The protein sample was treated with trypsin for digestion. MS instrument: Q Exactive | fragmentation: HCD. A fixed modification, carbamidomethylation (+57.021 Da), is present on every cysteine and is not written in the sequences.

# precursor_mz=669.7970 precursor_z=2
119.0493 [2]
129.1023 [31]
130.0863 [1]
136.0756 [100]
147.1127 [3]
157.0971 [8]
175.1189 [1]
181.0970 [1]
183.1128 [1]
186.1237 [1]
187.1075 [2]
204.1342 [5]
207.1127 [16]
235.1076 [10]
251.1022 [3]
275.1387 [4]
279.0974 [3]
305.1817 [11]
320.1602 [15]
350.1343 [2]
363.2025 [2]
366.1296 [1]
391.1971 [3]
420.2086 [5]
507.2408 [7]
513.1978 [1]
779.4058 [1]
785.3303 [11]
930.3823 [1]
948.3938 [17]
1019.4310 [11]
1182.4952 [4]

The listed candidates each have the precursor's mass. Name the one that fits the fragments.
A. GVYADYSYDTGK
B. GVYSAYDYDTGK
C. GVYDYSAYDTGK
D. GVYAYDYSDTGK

Which one? D, GVYAYDYSDTGK. For the b and y ions, the match counts are 10 for A, 8 for B, 8 for C and 12 for D.

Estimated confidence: 0.99
Fragment ions:
y1 147.11
y2 204.13
y3 305.18
y4 420.21
y5 507.24
y7 785.33
y8 948.39
y9 1019.43
y10 1182.50
b2 157.10
b3 320.16
b4 391.20
y1-NH3 130.09
y2-H2O 186.12
y2-NH3 187.11
y8-H2O 930.38
a2 129.10
a4 363.20
internal YA-CO 207.11
internal YA 235.11
internal YS 251.10
internal YD 279.10
internal AYD 350.13
internal DYS 366.13
internal YAYD 513.20
Y immonium 136.08